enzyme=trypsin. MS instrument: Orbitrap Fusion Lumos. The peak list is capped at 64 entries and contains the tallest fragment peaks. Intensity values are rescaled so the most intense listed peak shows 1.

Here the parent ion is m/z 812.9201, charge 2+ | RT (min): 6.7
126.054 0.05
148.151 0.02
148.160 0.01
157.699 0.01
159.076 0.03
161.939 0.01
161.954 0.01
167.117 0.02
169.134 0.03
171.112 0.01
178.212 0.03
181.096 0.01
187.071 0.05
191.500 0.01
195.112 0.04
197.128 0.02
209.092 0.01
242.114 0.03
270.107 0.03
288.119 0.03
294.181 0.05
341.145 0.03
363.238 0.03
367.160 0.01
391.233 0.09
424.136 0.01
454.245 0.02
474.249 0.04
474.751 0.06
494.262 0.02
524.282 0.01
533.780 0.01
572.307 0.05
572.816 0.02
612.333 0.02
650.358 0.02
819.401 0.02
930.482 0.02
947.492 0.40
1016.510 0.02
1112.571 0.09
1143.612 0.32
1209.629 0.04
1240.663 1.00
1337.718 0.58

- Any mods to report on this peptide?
  Modifications to report: none.

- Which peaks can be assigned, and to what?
  159.076 = a2; 167.117 = int(PP-CO); 169.134 = int(PV-CO); 187.071 = b2; 195.112 = int(PP); 197.128 = int(PV); 270.107 = b3-H2O; 288.119 = b3; 294.181 = int(PPV); 367.160 = b4-H2O; 391.233 = int(PPPV); 474.249 = y8++; 494.262 = y4; 572.307 = y10++; 650.358 = y5; 947.492 = y8; 1143.612 = y10; 1240.663 = y11; 1337.718 = y12

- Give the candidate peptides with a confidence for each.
  DATPPPVPAERPSYK 99%

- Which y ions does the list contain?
  y4, y5, y8, y10, y11 and y12.

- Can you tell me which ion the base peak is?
  Assignment for m/z 1240.663: y11, i.e. the last 11 residues (PPVPAERPSYK), charge 1+.

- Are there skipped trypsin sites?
  No.

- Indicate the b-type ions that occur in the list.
  b2 and b3.